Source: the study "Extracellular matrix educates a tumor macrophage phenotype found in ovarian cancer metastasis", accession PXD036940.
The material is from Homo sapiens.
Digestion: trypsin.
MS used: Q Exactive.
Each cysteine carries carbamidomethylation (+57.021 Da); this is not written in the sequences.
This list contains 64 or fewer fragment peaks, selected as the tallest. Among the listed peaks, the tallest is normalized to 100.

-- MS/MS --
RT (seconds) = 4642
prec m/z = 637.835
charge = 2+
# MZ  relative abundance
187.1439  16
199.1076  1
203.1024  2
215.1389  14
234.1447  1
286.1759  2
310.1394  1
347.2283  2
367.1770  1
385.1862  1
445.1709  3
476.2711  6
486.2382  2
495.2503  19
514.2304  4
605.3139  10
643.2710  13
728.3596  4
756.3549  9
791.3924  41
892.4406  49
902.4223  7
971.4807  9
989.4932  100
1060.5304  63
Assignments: 989.49 (y8) | 1060.53 (y9) | 892.44 (y7) | 791.39 (y6) | 495.25 (y8^2) | 187.14 (a2) | 215.14 (b2) | 643.27 (internal PTWEE) | 605.31 (y5) | 971.48 (y8-H2O) | 756.35 (internal PTWEEL) | 476.27 (y4) | 514.23 (internal PTWE) | 445.17 (internal WEE) | 286.18 (b3) | 347.23 (y3) | 234.14 (y2) | 367.18 (internal PTW-H2O) | 385.19 (internal PTW) | 199.11 (internal PT)
Top candidate: TLAPTWEELSK (99%)
Theoretical neutral mass: 1273.6554 Da
Explained intensity: 96%
Bonds covered: 8 of 10
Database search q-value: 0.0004
Source protein: Thioredoxin domain-containing protein 5 (TXNDC5, Q8NBS9)
Residues: 355-365
Taxon: Homo sapiens
Precursor neutral mass: 1273.655 Da
Stretches of unproven order: T1-L2, S10-K11